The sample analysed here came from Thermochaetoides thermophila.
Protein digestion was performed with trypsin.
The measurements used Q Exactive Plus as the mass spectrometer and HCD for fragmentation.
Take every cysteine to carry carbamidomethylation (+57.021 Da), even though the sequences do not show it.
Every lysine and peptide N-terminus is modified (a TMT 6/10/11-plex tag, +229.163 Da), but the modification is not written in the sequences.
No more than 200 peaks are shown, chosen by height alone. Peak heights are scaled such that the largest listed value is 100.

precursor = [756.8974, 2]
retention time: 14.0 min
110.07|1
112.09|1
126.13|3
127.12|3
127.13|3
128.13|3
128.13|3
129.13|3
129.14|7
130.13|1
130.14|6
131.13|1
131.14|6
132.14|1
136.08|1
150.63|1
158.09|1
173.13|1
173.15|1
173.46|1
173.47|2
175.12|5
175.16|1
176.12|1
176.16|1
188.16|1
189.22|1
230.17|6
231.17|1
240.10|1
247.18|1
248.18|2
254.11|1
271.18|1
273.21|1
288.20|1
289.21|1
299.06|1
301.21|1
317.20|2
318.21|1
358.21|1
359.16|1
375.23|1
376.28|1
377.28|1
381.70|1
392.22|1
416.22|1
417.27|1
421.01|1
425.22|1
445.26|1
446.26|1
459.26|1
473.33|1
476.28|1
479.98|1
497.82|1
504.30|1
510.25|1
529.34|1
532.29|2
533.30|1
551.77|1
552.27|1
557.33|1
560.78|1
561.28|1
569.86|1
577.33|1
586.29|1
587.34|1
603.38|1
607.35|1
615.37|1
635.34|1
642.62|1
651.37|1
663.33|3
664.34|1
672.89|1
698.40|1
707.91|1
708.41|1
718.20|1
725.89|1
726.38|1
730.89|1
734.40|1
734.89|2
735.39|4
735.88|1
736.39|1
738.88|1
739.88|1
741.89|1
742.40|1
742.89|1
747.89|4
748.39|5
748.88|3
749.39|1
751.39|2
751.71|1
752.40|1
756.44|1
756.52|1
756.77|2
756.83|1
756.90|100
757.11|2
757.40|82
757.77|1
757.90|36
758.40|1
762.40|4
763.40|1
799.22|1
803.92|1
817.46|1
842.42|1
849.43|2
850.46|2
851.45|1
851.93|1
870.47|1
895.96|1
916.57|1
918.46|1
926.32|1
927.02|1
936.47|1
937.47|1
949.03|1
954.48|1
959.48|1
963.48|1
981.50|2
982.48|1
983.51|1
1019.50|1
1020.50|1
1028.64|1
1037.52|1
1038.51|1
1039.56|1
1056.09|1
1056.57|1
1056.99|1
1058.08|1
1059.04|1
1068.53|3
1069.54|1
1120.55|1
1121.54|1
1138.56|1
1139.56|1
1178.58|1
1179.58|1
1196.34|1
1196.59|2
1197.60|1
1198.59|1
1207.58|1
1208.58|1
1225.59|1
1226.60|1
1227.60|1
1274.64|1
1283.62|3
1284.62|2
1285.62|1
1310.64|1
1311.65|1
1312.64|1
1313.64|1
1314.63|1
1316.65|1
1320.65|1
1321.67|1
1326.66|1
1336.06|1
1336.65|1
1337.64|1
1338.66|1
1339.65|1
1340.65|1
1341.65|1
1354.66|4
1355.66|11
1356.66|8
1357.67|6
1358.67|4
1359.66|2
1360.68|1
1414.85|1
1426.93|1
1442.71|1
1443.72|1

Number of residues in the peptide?
Residues: 12.

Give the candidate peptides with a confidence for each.
- SQSMVSSTTSLR (confidence 99%)

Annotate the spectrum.
y1+ +R (175.12); y2+ +L (288.20); y3+ +S (375.23); y4+ +T (476.28); y5+ +T (577.33); y7+ +SS (751.39); y8+ +V (850.46); y9+ +M (981.50); y10+ +S (1068.53); y11+ +Q (1196.59); b1+ +S (317.20); b2+ +Q (445.26); b3+ +S (532.29); b4+ +M (663.33); b5+ +V (762.40); b6+ +S (849.43); b7+ +S (936.47); b8+ +T (1037.52); b9+ +T (1138.56); b10+ +S (1225.59); y1-NH3+ (158.09); y2-NH3+ (271.18); y3-NH3+ (358.21); y4-NH3+ (459.26); y9-H2O+ (963.48); y11-H2O+ (1178.58); b7-H2O+ (918.46); b8-H2O+ (1019.50); b9-H2O+ (1120.55); b9-NH3+ (1121.54); b10-H2O+ (1207.58); b11-H2O+ (1320.65); a1+ (289.21); a2+ (417.27); a3+ (504.30); a4+ (635.34); a5+ (734.40); a10+ (1197.60); parent-H2O++ (747.89); parent-NH3++ (748.39); parent++ (756.90); R-NH3 immonium (112.09); intact tag (230.17); tag reporter (126.13); tag reporter (127.12); tag reporter (127.13); tag reporter (128.13); tag reporter (128.13); tag reporter (129.13); tag reporter (129.14); tag reporter (130.13); tag reporter (130.14); tag reporter (131.13); tag reporter (131.14); tag reporter M+1 (132.14); y1+ M+1 (176.12); intact tag M+1 (231.17); b1+ M+1 (318.21); b2+ M+1 (446.26); b3+ M+1 (533.30); b4+ M+1 (664.34); parent-NH3++ M+1 (748.88); parent-NH3++ M+2 (749.39); y7+ M+1 (752.40); parent++ M+1 (757.40); parent++ M+2 (757.90); parent++ M+3 (758.40); b5+ M+1 (763.40); b7+ M+1 (937.47); b8-H2O+ M+1 (1020.50); b8+ M+1 (1038.51); y10+ M+1 (1069.54); b9+ M+1 (1139.56); a10+ M+1 (1198.59); b10-H2O+ M+1 (1208.58); b10+ M+1 (1226.60); b10+ M+2 (1227.60)

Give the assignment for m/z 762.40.
Peak at m/z 762.40, assigned b5+: the first 5 residues (SQSMV), charge 1+.

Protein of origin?
Methyltransferase-like protein (CTHT_0004580, G0RXX0, Chaetomium thermophilum), residues 41 to 52.